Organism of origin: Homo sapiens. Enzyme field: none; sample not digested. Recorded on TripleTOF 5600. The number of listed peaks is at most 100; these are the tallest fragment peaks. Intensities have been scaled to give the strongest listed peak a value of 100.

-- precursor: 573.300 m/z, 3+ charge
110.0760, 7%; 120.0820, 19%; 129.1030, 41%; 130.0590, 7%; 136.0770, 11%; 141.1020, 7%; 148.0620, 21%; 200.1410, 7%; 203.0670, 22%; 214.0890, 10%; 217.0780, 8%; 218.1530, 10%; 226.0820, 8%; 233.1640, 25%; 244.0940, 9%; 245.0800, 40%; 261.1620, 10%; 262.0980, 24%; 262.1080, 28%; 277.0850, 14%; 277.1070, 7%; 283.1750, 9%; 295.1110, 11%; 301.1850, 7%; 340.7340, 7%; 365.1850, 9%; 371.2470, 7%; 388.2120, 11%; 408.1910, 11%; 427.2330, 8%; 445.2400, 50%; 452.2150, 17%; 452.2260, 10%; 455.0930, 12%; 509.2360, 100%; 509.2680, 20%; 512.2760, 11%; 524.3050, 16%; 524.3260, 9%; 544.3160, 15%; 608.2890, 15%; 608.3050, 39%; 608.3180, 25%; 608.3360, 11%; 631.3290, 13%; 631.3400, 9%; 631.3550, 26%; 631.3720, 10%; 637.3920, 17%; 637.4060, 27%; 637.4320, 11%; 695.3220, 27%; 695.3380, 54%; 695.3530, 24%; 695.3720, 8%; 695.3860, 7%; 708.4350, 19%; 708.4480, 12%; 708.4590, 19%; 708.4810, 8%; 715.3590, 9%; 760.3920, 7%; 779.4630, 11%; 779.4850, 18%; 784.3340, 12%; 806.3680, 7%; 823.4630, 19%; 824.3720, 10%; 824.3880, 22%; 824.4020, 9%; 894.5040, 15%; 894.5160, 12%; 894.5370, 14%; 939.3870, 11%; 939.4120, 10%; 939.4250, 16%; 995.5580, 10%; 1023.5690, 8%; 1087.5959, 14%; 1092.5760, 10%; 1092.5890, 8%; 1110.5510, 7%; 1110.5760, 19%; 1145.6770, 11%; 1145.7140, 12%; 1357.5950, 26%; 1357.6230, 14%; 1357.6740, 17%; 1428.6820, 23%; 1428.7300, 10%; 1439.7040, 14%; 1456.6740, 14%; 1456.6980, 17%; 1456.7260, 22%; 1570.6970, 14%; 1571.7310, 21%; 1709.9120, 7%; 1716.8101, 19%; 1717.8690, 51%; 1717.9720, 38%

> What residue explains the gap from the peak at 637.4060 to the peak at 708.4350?
Gap 71.0290: alanine (A), residue mass 71.0371.

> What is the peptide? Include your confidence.
APGKGILAADESVGSM[Oxidation]AK, 99%

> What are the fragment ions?
y1-H2O at 129.10; a2 at 141.10; y2-H2O at 200.14; y2 at 218.15; internal PGK at 283.18; y3-CH4SO at 301.19; y3 at 365.19; y5-CH4SO at 445.24; y4 at 452.22; y5 at 509.24; b11++ at 512.28; b6 at 524.33; y6 at 608.31; y7-CH4SO at 631.34; b7 at 637.41; y7 at 695.34; b8 at 708.44; b9 at 779.49; y8-H2O at 806.37; y8 at 824.39; b10 at 894.50; y9 at 939.41; b12-H2O at 1092.58; b12 at 1110.58; p at 1717.87

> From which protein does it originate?
Fructose-bisphosphate aldolase C (ALDOC, P09972), residues 25 to 42.

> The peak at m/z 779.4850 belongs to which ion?
At m/z 779.4850 the ion is b9, which denotes the first 9 residues (APGKGILAA), charge 1+.

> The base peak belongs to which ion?
m/z 509.2360 is identified as y5, representing the last 5 residues (GSMAK), charge 1+.